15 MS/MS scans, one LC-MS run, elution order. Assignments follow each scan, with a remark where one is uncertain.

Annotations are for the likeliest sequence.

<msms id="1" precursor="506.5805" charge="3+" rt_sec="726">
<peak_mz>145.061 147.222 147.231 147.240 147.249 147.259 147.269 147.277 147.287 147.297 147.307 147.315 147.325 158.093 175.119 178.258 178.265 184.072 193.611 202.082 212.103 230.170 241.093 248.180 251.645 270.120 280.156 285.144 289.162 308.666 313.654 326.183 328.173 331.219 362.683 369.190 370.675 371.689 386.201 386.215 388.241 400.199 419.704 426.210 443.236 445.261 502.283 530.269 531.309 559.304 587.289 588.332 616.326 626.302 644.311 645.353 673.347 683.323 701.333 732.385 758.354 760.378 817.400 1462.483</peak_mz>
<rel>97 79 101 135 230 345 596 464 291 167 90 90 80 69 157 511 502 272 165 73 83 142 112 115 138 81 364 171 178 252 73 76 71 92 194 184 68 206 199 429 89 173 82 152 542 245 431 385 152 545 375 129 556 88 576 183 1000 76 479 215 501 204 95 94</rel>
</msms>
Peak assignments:
175.119 y1 +R
289.162 y3 +GG
386.215 y4 +P
193.611 y4++
443.236 y5 +G
530.269 y6 +S
587.289 y7 +G
644.311 y8 +G
701.333 y9 +G
758.354 y10 +G
331.219 b1 +(+229.16)-T
388.241 b2 +G
445.261 b3 +G
502.283 b4 +G
559.304 b5 +G
616.326 b6 +G
673.347 b7 +G
760.378 b8 +S
817.400 b9 +G
158.093 y1-NH3
369.190 y4-NH3
426.210 y5-NH3
285.144 y7-H2O++
626.302 y8-H2O
313.654 y8-H2O++
683.323 y9-H2O
370.675 y10-H2O++
531.309 a5
588.332 a6
645.353 a7
732.385 a8
145.061 int(GS)
184.072 int(GGS-H2O)
202.082 int(GGS)
212.103 int(GPG)
230.170 intact tag
Top candidate: (+229.16)-TGGGGGGSGGGGSGPGGR (confidence 0.99)

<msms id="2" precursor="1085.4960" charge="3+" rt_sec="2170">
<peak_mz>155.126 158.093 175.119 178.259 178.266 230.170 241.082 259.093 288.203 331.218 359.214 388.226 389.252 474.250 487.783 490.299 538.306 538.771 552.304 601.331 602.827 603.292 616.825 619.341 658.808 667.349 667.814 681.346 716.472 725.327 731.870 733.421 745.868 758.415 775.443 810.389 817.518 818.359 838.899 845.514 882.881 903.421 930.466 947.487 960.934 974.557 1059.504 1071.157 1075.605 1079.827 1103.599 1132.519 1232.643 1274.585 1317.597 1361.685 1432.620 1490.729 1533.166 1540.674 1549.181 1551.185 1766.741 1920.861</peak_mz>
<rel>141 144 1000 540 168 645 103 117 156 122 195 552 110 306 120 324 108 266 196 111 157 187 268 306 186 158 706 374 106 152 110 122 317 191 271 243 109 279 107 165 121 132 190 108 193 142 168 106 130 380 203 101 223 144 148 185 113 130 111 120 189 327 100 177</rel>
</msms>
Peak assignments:
175.119 y1 +R
288.203 y2 +I
389.252 y3 +T
490.299 y4 +T
619.341 y5 +E
775.443 y6 +R
388.226 y6++
947.487 y8 +GD
474.250 y8++
538.771 y9++ +E
603.292 y10++ +E
667.814 y11++ +E
725.327 y12++ +D
818.359 y14++ +GE
882.881 y15++ +E
359.214 b1 +(+229.16)-E
716.472 b2 +K(+229.16)
845.514 b3 +E
974.557 b4 +E
487.783 b4++
1103.599 b5 +E
552.304 b5++
1232.643 b6 +E
616.825 b6++
1361.685 b7 +E
681.346 b7++
1490.729 b8 +E
745.868 b8++
810.389 b9++ +E
838.899 b10++ +G
903.421 b11++ +E
1920.861 b12 +D
960.934 b12++
1540.674 b22++
158.093 y1-NH3
601.331 y5-H2O
758.415 y6-NH3
930.466 y8-NH3
1059.504 y9-NH3
1317.597 y11-NH3
658.808 y11-H2O++
1432.620 y12-NH3
331.218 a1
817.518 a3
1075.605 a5
1079.827 parent-NH3+++
241.082 int(EE-H2O)
259.093 int(EE)
230.170 intact tag
Top candidate: (+229.16)-EK(+229.16)EEEEEEEGEDEEEGDRETTIR (confidence 0.99)

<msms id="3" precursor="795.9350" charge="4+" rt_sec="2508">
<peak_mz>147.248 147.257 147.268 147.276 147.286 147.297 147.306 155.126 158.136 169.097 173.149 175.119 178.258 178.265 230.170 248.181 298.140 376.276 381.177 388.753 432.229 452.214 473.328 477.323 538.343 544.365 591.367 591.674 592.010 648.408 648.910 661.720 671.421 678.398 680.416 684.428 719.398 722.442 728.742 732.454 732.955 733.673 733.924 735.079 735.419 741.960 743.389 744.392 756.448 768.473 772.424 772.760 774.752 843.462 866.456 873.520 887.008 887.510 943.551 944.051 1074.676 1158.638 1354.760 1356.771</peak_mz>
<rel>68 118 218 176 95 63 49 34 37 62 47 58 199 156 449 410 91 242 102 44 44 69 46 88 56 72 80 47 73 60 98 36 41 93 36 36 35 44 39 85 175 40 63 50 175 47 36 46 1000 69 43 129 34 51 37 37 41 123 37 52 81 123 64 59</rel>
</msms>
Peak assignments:
376.276 y1 +K(+229.16)
477.323 y2 +T
591.367 y3 +N
678.398 y4 +S
735.419 y5 +G
866.456 y6 +M
432.229 b2 +(+229.16)-SD
887.008 b9++
591.674 b9+++
943.551 b10++ +I
661.720 b11+++ +P
772.424 b14+++ +MSN
230.170 intact tag
592.010 b9+++ isotope
944.051 b10++ isotope
Top candidate: (+229.16)-SDK(+229.16)K(+229.16)PDREEIPMSNMGSNTK(+229.16) (confidence 0.90)

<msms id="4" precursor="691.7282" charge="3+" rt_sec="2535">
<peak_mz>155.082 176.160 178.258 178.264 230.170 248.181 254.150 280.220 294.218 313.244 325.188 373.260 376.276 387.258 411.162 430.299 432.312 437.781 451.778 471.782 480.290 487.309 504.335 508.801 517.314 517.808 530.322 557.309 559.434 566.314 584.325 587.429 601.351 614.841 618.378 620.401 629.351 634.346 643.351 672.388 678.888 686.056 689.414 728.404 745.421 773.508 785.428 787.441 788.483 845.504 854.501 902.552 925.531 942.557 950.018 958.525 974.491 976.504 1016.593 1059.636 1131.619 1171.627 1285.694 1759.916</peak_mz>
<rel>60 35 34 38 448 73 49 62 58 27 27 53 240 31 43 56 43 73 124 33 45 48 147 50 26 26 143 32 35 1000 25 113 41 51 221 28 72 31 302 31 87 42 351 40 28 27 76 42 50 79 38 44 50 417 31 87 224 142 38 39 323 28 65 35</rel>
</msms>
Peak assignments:
376.276 y1 +K(+229.16)
504.335 y2 +Q
618.378 y3 +N
689.414 y4 +A
788.483 y5 +V
845.504 y6 +G
942.557 y7 +P
471.782 y7++
1171.627 y10 +GGD
587.429 b1 +(+229.16)-K(+229.16)
294.218 b1++
773.508 b2 +W
387.258 b2++
902.552 b3 +E
451.778 b3++
480.290 b4++ +G
1016.593 b5 +G
508.801 b5++
1131.619 b6 +D
566.314 b6++
614.841 b7++ +P
1285.694 b8 +G
643.351 b8++
728.404 b10++ +VA
785.428 b11++ +N
487.309 y2-NH3
601.351 y3-NH3
672.388 y4-NH3
925.531 y7-NH3
557.309 b6-H2O++
634.346 b8-H2O++
559.434 a1
686.056 parent-NH3+++
155.082 int(PG)
254.150 int(PGV)
325.188 int(PGVA)
230.170 intact tag
Top candidate: (+229.16)-K(+229.16)WEGGDPGVANQK(+229.16) (confidence 0.99)

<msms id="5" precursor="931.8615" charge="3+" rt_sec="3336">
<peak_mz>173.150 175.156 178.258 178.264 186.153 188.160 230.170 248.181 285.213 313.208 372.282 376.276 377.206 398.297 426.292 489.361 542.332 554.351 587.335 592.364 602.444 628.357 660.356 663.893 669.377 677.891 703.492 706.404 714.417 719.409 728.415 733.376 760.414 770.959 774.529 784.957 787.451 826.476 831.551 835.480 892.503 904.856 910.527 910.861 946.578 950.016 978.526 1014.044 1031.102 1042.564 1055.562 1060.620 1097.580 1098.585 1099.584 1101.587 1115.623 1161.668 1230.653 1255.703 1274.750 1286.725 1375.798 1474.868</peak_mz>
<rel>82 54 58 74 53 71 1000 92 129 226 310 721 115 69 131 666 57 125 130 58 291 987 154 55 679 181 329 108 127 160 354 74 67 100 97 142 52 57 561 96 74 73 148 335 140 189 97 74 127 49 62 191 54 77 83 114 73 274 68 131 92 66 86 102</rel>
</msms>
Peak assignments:
376.276 y1 +K(+229.16)
489.361 y2 +L
602.444 y3 +I
703.492 y4 +T
774.529 y5 +A
831.551 y6 +G
946.578 y7 +D
1060.620 y8 +N
1161.668 y9 +T
1274.750 y10 +I
1375.798 y11 +T
1474.868 y12 +V
1031.102 y16++
377.206 b1 +(+229.16)-M(+15.99)
733.376 b4 +IQD
660.356 b8++
760.414 b10++ +VT
426.292 b2-CH4SO
554.351 b3-CH4SO
669.377 b4-CH4SO
1255.703 b8-CH4SO
910.527 parent-CH4SO+++
587.335 int(DGK(+229.16)G)
230.170 intact tag
910.861 parent-CH4SO+++ isotope
Top candidate: (+229.16)-M(+15.99)IQDGK(+229.16)GDVTITNDGATILK(+229.16) (confidence 0.99)

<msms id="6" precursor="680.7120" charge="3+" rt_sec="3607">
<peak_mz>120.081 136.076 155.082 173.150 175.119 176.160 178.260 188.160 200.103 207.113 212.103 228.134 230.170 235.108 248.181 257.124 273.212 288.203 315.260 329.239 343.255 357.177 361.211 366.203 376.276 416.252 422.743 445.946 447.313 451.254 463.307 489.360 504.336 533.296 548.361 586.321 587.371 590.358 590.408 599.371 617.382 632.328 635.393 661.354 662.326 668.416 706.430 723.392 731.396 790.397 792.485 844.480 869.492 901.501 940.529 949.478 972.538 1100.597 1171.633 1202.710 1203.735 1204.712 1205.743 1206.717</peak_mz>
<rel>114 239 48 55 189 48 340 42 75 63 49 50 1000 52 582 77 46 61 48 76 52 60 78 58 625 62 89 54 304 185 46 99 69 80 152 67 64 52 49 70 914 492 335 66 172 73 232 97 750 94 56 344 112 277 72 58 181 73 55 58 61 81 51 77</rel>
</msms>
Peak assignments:
376.276 y1 +K(+229.16)
447.313 y2 +A
548.361 y3 +T
635.393 y4 +S
706.430 y5 +A
869.492 y6 +Y
940.529 y7 +A
361.211 b1 +(+229.16)-M
632.328 b4 +VGD
731.396 b5 +V
844.480 b6 +I
901.501 b7 +G
972.538 b8 +A
1100.597 b9 +Q
1171.633 b10 +A
617.382 y4-H2O
200.103 int(AQ)
207.113 int(AY-CO)
235.108 int(AY)
257.124 int(GAQ)
136.076 Y immonium
230.170 intact tag
Top candidate: (+229.16)-MVGDVIGAQAYASTAK(+229.16) (confidence 0.99)

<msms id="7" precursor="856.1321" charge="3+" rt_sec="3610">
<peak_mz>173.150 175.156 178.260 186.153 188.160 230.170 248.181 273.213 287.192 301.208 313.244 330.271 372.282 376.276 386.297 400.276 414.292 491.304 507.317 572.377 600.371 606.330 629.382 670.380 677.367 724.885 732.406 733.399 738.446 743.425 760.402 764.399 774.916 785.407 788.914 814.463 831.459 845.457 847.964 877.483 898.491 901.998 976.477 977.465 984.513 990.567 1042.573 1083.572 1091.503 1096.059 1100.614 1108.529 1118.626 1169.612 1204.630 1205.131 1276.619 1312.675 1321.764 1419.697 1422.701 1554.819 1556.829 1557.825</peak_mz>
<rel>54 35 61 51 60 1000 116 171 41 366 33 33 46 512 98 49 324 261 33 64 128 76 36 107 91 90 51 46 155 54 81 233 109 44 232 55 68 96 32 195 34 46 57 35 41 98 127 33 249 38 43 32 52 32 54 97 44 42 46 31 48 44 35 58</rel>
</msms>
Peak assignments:
376.276 y1 +K(+229.16)
491.304 y2 +D
606.330 y3 +D
677.367 y4 +A
764.399 y5 +S
877.483 y6 +L
990.567 y7 +I
1118.626 y8 +Q
738.446 y9++ +K(+229.16)
301.208 b1 +(+229.16)-A
414.292 b2 +L
600.371 b3 +W
760.402 b4 +C(+57.02)
976.477 b6 +SE
1091.503 b7 +D
724.885 b8++ +K(+229.16)
788.914 b9++ +Q
845.457 b10++ +I
901.998 b11++ +L
1096.059 b15++
1100.614 y8-H2O
273.213 a1
386.297 a2
572.377 a3
732.406 a4
230.170 intact tag
Top candidate: (+229.16)-ALWC(+57.02)SEDK(+229.16)QILSADDK(+229.16) (confidence 0.99)

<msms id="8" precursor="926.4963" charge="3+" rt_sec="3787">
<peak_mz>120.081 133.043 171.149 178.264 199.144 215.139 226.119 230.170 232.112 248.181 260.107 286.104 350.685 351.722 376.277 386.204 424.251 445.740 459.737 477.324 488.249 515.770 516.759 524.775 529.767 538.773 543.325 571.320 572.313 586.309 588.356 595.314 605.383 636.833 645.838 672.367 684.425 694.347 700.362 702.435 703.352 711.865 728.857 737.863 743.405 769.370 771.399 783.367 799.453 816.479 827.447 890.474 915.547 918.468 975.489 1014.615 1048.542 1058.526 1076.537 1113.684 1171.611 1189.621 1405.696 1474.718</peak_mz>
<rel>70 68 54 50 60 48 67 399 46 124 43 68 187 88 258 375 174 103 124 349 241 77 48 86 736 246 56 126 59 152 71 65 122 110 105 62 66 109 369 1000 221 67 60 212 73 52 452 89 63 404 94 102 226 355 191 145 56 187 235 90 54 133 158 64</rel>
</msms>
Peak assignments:
376.277 y1 +K(+229.16)
477.324 y2 +T
605.383 y3 +Q
702.435 y4 +P
351.722 y4++
816.479 y5 +N
915.547 y6 +V
1014.615 y7 +V
1113.684 y8 +V
424.251 b2 +(+229.16)-GH
571.320 b3 +F
700.362 b4 +E
350.685 b4++
771.399 b5 +A
386.204 b5++
918.468 b6 +F
459.737 b6++
975.489 b7 +G
488.249 b7++
1076.537 b8 +T
538.773 b8++
1189.621 b9 +L
595.314 b9++
645.838 b10++ +T
1405.696 b11 +D
703.352 b11++
783.367 b12++ +C(+57.02)
588.356 y3-NH3
684.425 y4-H2O
799.453 y5-NH3
1058.526 b8-H2O
529.767 b8-H2O++
1171.611 b9-H2O
586.309 b9-H2O++
636.833 b10-H2O++
694.347 b11-H2O++
543.325 a3
672.367 a4
743.405 a5
890.474 a6
1048.542 a8
171.149 int(VV-CO)
199.144 int(VV)
215.139 int(TL)
226.119 int(PQ)
232.112 int(C(+57.02)V-CO)
260.107 int(C(+57.02)V)
120.081 F immonium
133.043 C(cam) immonium
230.170 intact tag
Top candidate: (+229.16)-GHFEAFGTLTDC(+57.02)VVVVNPQTK(+229.16) (confidence 0.99)

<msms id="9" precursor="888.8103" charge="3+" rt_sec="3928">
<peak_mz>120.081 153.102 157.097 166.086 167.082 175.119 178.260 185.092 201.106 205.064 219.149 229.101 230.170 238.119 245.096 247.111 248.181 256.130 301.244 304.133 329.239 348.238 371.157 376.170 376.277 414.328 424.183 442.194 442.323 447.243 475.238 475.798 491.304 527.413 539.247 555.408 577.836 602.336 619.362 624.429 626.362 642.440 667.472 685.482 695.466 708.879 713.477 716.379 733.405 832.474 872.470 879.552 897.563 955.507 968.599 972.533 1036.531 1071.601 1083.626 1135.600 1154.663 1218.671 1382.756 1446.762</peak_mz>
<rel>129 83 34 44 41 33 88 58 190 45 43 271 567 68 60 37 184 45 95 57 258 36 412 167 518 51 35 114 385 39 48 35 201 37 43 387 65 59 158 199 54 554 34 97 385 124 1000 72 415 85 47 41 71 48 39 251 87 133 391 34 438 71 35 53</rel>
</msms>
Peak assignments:
376.277 y1 +K(+229.16)
491.304 y2 +D
619.362 y3 +Q
733.405 y4 +N
832.474 y5 +V
1036.531 y7 +M(+15.99)G
1135.600 y8 +V
329.239 b1 +(+229.16)-V
442.323 b2 +I
555.408 b3 +I
642.440 b4 +S
713.477 b5 +A
897.563 b7 +PS
968.599 b8 +A
1083.626 b9 +D
1154.663 b10 +A
1382.756 b12 +PM
602.336 y3-NH3
716.379 y4-NH3
872.470 y6-NH3
972.533 y7-CH4SO
1071.601 y8-CH4SO
1218.671 y9-CH4SO
1446.762 y11-CH4SO
624.429 b4-H2O
695.466 b5-H2O
879.552 b7-H2O
301.244 a1
414.328 a2
527.413 a3
685.482 a5
157.097 int(GV)
167.082 int(PS-H2O)
185.092 int(PS)
201.106 int(PM-CO)
205.064 int(M(+15.99)G)
229.101 int(PM)
238.119 int(SAP-H2O)
247.111 int(VM(+15.99))
256.130 int(SAP)
304.133 int(VM(+15.99)G)
371.157 int(PSAD)
376.170 int(PMF)
442.194 int(PSADA)
475.238 int(PMFV)
539.247 int(PSADAP)
120.081 F immonium
230.170 intact tag
Top candidate: (+229.16)-VIISAPSADAPMFVM(+15.99)GVNQDK(+229.16) (confidence 0.99)

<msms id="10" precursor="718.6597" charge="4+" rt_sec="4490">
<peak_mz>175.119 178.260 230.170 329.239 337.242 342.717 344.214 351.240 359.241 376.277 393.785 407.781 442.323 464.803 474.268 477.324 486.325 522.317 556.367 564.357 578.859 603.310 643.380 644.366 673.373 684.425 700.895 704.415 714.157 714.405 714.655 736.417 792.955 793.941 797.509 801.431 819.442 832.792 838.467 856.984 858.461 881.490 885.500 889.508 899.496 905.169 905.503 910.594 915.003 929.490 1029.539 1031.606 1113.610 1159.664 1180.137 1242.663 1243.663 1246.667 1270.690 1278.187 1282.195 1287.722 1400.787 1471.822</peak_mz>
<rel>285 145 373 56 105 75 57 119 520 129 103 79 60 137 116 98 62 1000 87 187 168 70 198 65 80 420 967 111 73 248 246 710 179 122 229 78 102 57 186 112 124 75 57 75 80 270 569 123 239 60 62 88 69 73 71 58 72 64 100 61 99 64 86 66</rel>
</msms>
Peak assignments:
175.119 y1 +R
359.241 y3 +LA
474.268 y4 +D
603.310 y5 +E
1031.606 y7 +AK(+229.16)
1159.664 y8 +Q
1287.722 y9 +Q
644.366 y9++
793.941 y12++ +DAL
858.461 y13++ +E
915.003 y14++ +L
1029.539 y16++ +ND
344.214 b1 +(+229.16)-N
351.240 b2++ +K(+229.16)
407.781 b3++ +L
464.803 b4++ +N
522.317 b5++ +D
578.859 b6++ +L
643.380 b7++ +E
1400.787 b8 +D
700.895 b8++
1471.822 b9 +A
736.417 b9++
792.955 b10++ +L
856.984 b11++ +Q
838.467 b16+++
1270.690 y9-NH3
910.594 b4-H2O
714.157 parent-H2O++++
714.405 parent-NH3++++
673.373 int(AK(+229.16)ED)
230.170 intact tag
714.655 parent-NH3++++ isotope
Top candidate: (+229.16)-NK(+229.16)LNDLEDALQQAK(+229.16)EDLAR (confidence 0.99)

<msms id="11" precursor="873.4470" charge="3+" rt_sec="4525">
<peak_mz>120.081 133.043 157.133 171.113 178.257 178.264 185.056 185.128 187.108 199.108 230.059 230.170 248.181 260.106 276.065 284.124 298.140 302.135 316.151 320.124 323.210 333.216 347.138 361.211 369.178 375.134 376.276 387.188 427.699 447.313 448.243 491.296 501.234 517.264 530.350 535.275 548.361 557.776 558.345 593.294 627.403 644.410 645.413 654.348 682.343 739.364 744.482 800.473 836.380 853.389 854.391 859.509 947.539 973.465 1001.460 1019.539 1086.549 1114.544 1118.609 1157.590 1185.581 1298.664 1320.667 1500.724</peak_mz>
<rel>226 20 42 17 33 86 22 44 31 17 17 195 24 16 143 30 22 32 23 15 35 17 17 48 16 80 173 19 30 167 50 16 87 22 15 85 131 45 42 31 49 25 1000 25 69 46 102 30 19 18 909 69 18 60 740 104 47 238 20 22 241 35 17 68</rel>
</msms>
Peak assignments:
376.276 y1 +K(+229.16)
447.313 y2 +A
548.361 y3 +T
645.413 y4 +P
323.210 y4++
744.482 y5 +V
859.509 y6 +D
1019.539 y7 +C(+57.02)
1118.609 y8 +V
1320.667 y10 +SD
361.211 b1 +(+229.16)-M
448.243 b2 +S
535.275 b3 +S
682.343 b4 +F
739.364 b5 +G
854.391 b6 +D
1001.460 b7 +F
1114.544 b8 +I
1185.581 b9 +A
1298.664 b10 +L
1500.724 b12 +SD
530.350 y3-H2O
627.403 y4-H2O
517.264 b3-H2O
836.380 b6-H2O
333.216 a1
654.348 a4
973.465 a7
1086.549 a8
1157.590 a9
157.133 int(IA-CO)
171.113 int(PT-CO)
185.128 int(IA)
199.108 int(PT)
260.106 int(VC(+57.02))
276.065 int(C(+57.02)D)
284.124 int(SDV-H2O)
298.140 int(LSD-H2O)
302.135 int(SDV)
316.151 int(LSD)
320.124 int(FGD)
375.134 int(DVC(+57.02))
387.188 int(ALSD)
120.081 F immonium
133.043 C(cam) immonium
230.170 intact tag
Top candidate: (+229.16)-MSSFGDFIALSDVC(+57.02)DVPTAK(+229.16) (confidence 0.99)

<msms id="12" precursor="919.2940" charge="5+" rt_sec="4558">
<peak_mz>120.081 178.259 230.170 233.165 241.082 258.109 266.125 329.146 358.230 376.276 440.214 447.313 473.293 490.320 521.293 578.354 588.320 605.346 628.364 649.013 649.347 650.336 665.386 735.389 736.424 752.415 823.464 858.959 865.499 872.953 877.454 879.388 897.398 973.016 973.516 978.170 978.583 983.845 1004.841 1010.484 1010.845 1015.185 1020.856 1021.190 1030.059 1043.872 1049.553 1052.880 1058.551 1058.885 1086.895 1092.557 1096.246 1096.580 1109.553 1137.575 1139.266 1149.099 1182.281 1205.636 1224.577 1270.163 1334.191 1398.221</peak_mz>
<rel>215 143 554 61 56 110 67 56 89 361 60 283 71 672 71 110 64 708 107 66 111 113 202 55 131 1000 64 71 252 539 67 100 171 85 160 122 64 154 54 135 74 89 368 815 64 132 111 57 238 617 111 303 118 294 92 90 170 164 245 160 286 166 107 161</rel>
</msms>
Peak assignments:
376.276 y1 +K(+229.16)
490.320 y2 +N
605.346 y3 +D
752.415 y4 +F
865.499 y5 +I
978.583 y6 +L
358.230 b1 +(+229.16)-Q
521.293 b2 +Y
650.336 b3 +E
897.398 b5 +C(+57.02)S
1010.484 b6 +I
1109.553 b7 +V
1224.577 b8 +D
872.953 b10++ +YK(+229.16)
1092.557 b14++
1149.099 b15++ +L
1205.636 b16++ +L
1270.163 b17++ +E
1334.191 b18++ +Q
1398.221 b19++ +Q
978.170 b20+++ +H
1020.856 b21+++ +Q
1058.551 b22+++ +L
1096.246 b23+++ +I
473.293 y2-NH3
588.320 y3-NH3
735.389 y4-NH3
879.388 b5-H2O
258.109 int(EQ)
266.125 int(QH)
329.146 int(QEA)
440.214 int(PNLD)
120.081 F immonium
230.170 intact tag
1021.190 b21+++ isotope
1058.885 b22+++ isotope
1096.580 b23+++ isotope
Top candidate: (+229.16)-QYEC(+57.02)SIVDYK(+229.16)PNLDLLEQQHQLIQEALIFDNK(+229.16) (confidence 0.99)

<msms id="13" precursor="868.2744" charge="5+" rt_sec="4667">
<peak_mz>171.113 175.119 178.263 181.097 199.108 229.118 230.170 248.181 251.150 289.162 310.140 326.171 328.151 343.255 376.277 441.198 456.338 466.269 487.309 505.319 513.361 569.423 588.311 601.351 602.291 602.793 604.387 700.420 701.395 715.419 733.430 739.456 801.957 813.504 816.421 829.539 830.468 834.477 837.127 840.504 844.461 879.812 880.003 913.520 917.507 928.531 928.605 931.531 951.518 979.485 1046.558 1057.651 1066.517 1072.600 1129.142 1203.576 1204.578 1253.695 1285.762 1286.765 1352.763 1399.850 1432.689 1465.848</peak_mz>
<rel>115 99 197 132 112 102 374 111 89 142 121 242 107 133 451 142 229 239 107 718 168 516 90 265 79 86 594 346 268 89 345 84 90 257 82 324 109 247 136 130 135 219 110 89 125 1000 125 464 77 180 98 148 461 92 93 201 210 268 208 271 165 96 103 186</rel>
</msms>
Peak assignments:
376.277 y1 +K(+229.16)
505.319 y2 +E
604.387 y3 +V
733.430 y4 +E
834.477 y5 +T
931.531 y6 +P
466.269 y6++
1046.558 y7 +D
487.309 b3 +(+229.16)-SLG
601.351 b4 +N
700.420 b5 +V
813.504 b6 +I
928.531 b7 +D
1253.695 b10 +PLD
1352.763 b11 +V
1465.848 b12 +I
801.957 b13++ +H
830.468 b14++ +G
880.003 b15++ +V
1072.600 b19++
1129.142 b20++ +L
837.127 b22+++ +HD
879.812 b23+++ +Q
917.507 b24+++ +L
715.419 y4-H2O
913.520 y6-H2O
171.113 int(LG)
181.097 int(PT-H2O)
199.108 int(PT)
229.118 int(ID)
251.150 int(IH)
310.140 int(PTE-H2O)
326.171 int(IDP)
328.151 int(PTE)
441.198 int(DPLD)
230.170 intact tag
Top candidate: (+229.16)-SLGNVIDPLDVIHGVSLQGLHDQLLNSNLDPTEVEK(+229.16) (confidence 0.98)
Probable co-eluting peptide: (+229.16)-LILPYVELDLHSYDLGIENR, 3+, precursor 867.81. Ions: y1 175.119, y2 289.162, b2 456.338, b3 569.423, y5 588.311, y6 701.395, y7 816.421, b5 829.539, b6 928.605, y8 979.485, b7 1057.651, y9 1066.517, y10 1203.576, b9 1285.762

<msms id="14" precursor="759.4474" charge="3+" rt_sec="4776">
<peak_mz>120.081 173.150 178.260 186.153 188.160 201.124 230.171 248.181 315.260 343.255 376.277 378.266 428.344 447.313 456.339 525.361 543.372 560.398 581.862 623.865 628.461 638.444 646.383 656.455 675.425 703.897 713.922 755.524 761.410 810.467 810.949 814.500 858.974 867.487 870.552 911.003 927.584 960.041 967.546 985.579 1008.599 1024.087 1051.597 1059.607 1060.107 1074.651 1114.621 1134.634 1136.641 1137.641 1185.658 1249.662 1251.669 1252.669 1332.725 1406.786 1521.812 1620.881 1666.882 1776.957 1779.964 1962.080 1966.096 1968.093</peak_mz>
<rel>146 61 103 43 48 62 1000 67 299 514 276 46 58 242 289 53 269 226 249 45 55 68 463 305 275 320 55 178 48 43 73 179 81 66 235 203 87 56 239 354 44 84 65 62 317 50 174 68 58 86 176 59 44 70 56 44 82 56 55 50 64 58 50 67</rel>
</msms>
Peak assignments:
376.277 y1 +K(+229.16)
447.313 y2 +A
560.398 y3 +I
675.425 y4 +D
581.862 y8++
646.383 y9++ +E
1406.786 y10 +D
703.897 y10++
1521.812 y11 +D
761.410 y11++
1620.881 y12 +V
810.949 y12++
867.487 y13++ +L
911.003 y14++ +S
967.546 y15++ +L
343.255 b1 +(+229.16)-L
456.339 b2 +L
543.372 b3 +S
656.455 b4 +L
755.524 b5 +V
870.552 b6 +D
985.579 b7 +D
1114.621 b8 +E
1185.658 b9 +A
1332.725 b10 +F
858.974 b13++ +IRD
814.500 y5-NH3
927.584 y6-NH3
1074.651 y7-NH3
525.361 b3-H2O
638.444 b4-H2O
315.260 a1
428.344 a2
628.461 a4
201.124 int(LS)
120.081 F immonium
230.171 intact tag
Top candidate: (+229.16)-LLSLVDDEAFIRDIAK(+229.16) (confidence 0.99)

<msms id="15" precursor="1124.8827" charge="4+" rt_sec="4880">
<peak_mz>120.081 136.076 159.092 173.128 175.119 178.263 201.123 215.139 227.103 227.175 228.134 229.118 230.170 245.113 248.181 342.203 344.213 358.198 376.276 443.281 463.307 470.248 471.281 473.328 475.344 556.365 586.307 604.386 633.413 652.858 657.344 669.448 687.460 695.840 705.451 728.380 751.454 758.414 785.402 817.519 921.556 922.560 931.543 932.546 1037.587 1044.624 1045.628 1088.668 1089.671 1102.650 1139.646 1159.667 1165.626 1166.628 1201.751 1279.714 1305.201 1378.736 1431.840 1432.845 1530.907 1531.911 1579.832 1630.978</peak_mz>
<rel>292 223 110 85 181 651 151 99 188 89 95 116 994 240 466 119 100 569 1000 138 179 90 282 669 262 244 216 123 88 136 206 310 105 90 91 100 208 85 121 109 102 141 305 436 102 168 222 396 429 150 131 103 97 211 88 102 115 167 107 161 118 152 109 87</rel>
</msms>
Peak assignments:
376.276 y1 +K(+229.16)
473.328 y2 +P
687.460 y4 +TL
470.248 b6++
1579.832 b12
1139.646 b16++
669.448 y4-H2O
120.081 F immonium
230.170 intact tag
Top candidate: (+229.16)-VDHVQMIVLDEADK(+229.16)LLSQDFVQIMEDIILTLPK(+229.16) (confidence 0.60)

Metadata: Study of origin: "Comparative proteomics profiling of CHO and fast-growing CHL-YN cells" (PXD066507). In terms of species, the sample is from Cricetulus griseus. Sample conditions: tmt channels: CHO-K1-IgG cells, CHL-YN-IgG cells, lung tissue (triplicates); fraction: 12. Peptides were generated by digestion with trypsin. Run on Orbitrap Fusion Lumos, fragmented with HCD.